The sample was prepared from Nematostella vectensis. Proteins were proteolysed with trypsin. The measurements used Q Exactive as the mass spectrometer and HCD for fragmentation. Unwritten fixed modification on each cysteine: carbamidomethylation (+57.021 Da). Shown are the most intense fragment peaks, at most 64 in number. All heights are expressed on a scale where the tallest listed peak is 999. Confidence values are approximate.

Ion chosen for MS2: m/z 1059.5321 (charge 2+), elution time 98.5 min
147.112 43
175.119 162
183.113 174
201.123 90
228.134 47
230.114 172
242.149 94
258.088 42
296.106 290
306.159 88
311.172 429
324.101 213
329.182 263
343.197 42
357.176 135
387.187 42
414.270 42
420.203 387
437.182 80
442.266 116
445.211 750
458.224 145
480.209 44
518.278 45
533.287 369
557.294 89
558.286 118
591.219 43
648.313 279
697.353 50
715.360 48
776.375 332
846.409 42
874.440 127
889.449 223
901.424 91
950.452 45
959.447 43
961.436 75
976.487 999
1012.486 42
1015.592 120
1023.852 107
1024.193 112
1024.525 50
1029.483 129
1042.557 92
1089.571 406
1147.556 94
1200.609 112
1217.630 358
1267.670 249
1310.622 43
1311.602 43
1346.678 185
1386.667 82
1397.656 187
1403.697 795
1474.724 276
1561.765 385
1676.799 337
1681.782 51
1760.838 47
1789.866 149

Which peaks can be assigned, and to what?
y1 at 175.119; y2 at 306.159; y3 at 420.203; y4 at 533.287; y5 at 648.313; y6 at 776.375; y7 at 889.449; y8 at 976.487; y9 at 1089.571; y10 at 1217.630; y11 at 1346.678; y12 at 1403.697; y13 at 1474.724; y14 at 1561.765; y15 at 1676.799; y16 at 1789.866; b2 at 201.123; b3 at 329.182; b4 at 442.266; b5 at 557.294; b7 at 715.360; b9 at 901.424; b10 at 1029.483; y10-NH3 at 1200.609; y12-NH3 at 1386.667; b2-H2O at 183.113; b3-H2O at 311.172; b7-H2O at 697.353; a4 at 414.270; internal-IN at 228.134; internal-TQ at 230.114; internal-QL at 242.149; internal-TQL at 343.197; internal-QLD at 357.176; internal-LDSA at 387.187; internal-TQLD at 458.224

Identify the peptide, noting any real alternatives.
VTQLDSAGEQISLQDINMR (very high, 99%)

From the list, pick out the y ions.
y1, y2, y3, y4, y5, y6, y7, y8, y9, y10, y11, y12, y13, y14, y15 and y16.

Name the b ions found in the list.
b2, b3, b4, b5, b7, b9 and b10.

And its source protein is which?
Wiskott-Aldrich syndrome protein family member (NEMVEDRAFT_v1g129274, A7SRY9), residues 80 to 98.